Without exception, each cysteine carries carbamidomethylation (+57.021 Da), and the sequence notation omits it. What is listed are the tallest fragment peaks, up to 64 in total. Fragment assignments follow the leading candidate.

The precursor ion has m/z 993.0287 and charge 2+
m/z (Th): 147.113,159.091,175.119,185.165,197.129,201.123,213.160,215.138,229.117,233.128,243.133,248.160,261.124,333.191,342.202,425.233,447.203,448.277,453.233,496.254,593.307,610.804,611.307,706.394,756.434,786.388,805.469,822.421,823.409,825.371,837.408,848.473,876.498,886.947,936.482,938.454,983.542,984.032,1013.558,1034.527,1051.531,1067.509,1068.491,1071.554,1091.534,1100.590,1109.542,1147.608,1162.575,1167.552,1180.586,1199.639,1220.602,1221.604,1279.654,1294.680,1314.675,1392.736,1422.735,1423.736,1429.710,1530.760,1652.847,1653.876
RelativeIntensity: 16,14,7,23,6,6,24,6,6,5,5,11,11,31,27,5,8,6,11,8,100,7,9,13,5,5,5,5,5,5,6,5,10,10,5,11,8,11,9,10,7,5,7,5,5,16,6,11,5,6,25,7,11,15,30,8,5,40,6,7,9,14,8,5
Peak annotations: 593.31 (y4); 1392.74 (b13); 333.19 (y2); 1279.65 (b12); 342.20 (b3); 1180.59 (b11); 213.16 (b2); 185.17 (a2); 147.11 (y1); 1100.59 (y9); 1530.76 (y13); 159.09 (Imm-W); 706.39 (y5); 261.12 (internal PY); 876.50 (y7); 886.95 (y15 2+); 1429.71 (y12); 1013.56 (y8); 1652.85 (b15); 447.20 (internal PYW); 496.25 (y3); 201.12 (internal VE-CO); 229.12 (internal VE); 215.14 (internal LT); 1109.54 (b10); 197.13 (internal LT-H2O); 1091.53 (b10-H2O); 786.39 (b7); 805.47 (y6); 233.13 (internal PY-CO); 936.48 (y16 2+); 1314.68 (y11); 822.42 (y14 2+); 243.13 (internal EL); 1162.58 (b11-H2O)
Top hit: IVELTDDVSHAVIPYWK
Posterior probability: 0.90
Chemical formula: C93H141N21O27
Calculated mass: 1984.0306 Da
Precursor mass error: +6.2 ppm
Intensity explained: 70%
Bonds covered: 16 of 16
Source protein: Alanine--tRNA ligase (A0A7M7QGL2)
Taxon: Nasonia vitripennis
Precursor neutral mass: 1984.043 Da

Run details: The analysed material came from Nasonia vitripennis. The protein sample was treated with trypsin for digestion. Run on Q Exactive HF.